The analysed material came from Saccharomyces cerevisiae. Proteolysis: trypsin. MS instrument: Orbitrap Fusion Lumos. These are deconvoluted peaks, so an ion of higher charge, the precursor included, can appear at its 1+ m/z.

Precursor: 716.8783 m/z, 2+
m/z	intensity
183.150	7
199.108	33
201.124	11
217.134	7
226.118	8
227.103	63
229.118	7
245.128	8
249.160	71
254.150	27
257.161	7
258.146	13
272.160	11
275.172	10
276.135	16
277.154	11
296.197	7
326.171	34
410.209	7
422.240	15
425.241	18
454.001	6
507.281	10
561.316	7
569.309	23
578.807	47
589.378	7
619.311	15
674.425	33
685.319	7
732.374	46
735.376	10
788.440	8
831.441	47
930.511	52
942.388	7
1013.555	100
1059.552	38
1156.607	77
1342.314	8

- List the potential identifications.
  {"YIPEVVYFFQK": "near certain"}

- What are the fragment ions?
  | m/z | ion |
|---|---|
| 199.108 | PE-CO internal |
| 201.124 | EV-CO internal |
| 227.103 | PE internal |
| 229.118 | EV internal |
| 249.160 | a2 |
| 257.161 | y2-H2O |
| 258.146 | y2-NH3 |
| 275.172 | y2 |
| 276.135 | FQ internal |
| 277.154 | b2 |
| 326.171 | PEV internal |
| 410.209 | VYF internal |
| 422.240 | y3 |
| 425.241 | PEVV internal |
| 569.309 | y4 |
| 578.807 | y9++ |
| 732.374 | y5 |
| 735.376 | PEVVYF internal |
| 831.441 | y6 |
| 930.511 | y7 |
| 1059.552 | y8 |
| 1156.607 | y9 |